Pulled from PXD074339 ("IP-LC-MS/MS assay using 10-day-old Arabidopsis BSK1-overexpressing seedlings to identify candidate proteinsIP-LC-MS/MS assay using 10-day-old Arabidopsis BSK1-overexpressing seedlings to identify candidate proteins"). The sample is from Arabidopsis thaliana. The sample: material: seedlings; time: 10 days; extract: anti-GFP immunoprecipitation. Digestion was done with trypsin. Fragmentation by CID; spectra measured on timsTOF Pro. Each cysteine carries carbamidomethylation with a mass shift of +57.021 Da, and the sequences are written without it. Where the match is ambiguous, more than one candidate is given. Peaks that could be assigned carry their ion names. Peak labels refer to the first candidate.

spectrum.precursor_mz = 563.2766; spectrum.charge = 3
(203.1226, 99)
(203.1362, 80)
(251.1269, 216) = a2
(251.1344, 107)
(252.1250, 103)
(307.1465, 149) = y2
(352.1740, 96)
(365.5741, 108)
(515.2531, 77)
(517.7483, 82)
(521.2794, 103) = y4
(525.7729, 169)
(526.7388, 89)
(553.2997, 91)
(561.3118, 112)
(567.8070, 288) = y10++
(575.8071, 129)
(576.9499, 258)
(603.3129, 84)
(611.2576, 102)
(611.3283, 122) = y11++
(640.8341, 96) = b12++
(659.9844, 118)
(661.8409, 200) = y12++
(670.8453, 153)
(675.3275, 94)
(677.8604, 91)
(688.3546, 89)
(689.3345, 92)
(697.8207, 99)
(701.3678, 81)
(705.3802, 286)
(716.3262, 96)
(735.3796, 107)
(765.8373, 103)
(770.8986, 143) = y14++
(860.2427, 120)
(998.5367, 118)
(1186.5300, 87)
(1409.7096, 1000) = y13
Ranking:
1) FMSTSVGDRVSITCK (prob. 0.90)
Formula: C70H118N20O24S2; Mass error: +0.6 ppm; Intensity explained: 40%; Measured neutral mass: 1686.808 Da